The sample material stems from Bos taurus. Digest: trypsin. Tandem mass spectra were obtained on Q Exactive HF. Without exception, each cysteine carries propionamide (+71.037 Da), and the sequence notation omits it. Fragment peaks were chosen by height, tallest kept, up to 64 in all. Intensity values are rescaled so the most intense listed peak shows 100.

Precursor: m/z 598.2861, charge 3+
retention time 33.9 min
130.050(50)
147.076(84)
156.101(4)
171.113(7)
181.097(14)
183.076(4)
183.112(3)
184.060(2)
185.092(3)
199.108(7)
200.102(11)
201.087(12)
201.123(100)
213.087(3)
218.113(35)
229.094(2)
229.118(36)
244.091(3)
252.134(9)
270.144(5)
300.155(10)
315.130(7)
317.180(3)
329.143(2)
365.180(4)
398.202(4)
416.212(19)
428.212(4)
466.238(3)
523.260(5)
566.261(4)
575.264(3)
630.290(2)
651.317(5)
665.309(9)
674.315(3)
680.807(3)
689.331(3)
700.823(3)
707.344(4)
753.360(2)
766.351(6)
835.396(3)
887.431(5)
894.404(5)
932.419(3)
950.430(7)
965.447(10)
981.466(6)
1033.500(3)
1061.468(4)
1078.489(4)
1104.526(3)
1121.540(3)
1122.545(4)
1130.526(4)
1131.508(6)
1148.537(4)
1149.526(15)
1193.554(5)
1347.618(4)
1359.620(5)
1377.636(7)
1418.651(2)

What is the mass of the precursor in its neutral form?
The calculation (m/z − 1.00728) × 3 returns 1791.836 Da.

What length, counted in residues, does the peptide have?
The peptide is 17 residues long.

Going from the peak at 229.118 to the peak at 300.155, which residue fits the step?
A gap of 71.037 fits alanine (A), residue mass 71.037.

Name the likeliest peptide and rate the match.
* DIAQDQGPRPDPSPTAQ (99%)

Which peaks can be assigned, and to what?
y1 = 147.076, y2 = 218.113, y4 = 416.212, y11 = 1122.545, b2 = 229.118, b3 = 300.155, b4 = 428.212, b9 = 981.466, b11 = 1193.554, b13 = 1377.636, y1-NH3 = 130.050, y2-H2O = 200.102, y2-NH3 = 201.087, y4-H2O = 398.202, y13-H2O = 1347.618, y13-H2O^2 = 674.315, b13-H2O = 1359.620, b13-NH3^2 = 680.807, a2 = 201.123, int. PT-CO = 171.113, int. PT-H2O = 181.097, int. PS = 185.092, int. PT = 199.108, int. PD = 213.087, int. QD = 244.091, int. PTA-H2O = 252.134, int. PTA = 270.144, int. AQD = 315.130, int. PRPD = 466.238